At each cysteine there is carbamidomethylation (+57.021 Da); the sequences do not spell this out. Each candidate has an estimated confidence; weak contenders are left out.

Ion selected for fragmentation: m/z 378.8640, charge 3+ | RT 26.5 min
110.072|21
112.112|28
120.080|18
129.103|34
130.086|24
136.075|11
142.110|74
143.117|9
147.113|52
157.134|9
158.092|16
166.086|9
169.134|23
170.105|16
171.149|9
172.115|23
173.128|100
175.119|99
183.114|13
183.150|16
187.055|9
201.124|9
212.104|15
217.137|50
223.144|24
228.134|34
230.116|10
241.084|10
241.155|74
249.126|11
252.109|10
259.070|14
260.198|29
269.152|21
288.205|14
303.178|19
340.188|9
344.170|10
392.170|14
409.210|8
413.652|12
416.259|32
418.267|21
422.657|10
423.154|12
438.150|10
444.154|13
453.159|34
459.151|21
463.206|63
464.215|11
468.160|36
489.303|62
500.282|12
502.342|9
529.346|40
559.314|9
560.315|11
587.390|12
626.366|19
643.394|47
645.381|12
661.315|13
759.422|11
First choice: MLMNHTFIK
Conf.: high, 90%
Theoretical neutral mass: 1133.5726 Da
Precursor mass error: -2.1 ppm
Explained intensity: 16%
Bonds covered: 4 of 8
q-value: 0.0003
Protein match: Dual specificity mitogen-activated protein kinase kinase 2 (MAP2K2, Q17QH2)
Protein positions: 362-370
Observed mass: 1133.570 Da
Annotation: 147.113 [y1 +K], 260.198 [y2 +I], 645.381 [y5 +HTF], 759.422 [y6 +N], 129.103 [y1-H2O], 130.086 [y1-NH3], 217.137 [a2], 110.072 [H immonium], 120.080 [F immonium]

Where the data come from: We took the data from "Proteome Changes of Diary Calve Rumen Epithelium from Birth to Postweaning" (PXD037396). In terms of species, the sample is from Bos taurus. Digestion: trypsin. MS instrument: Q Exactive HF | fragmentation: HCD.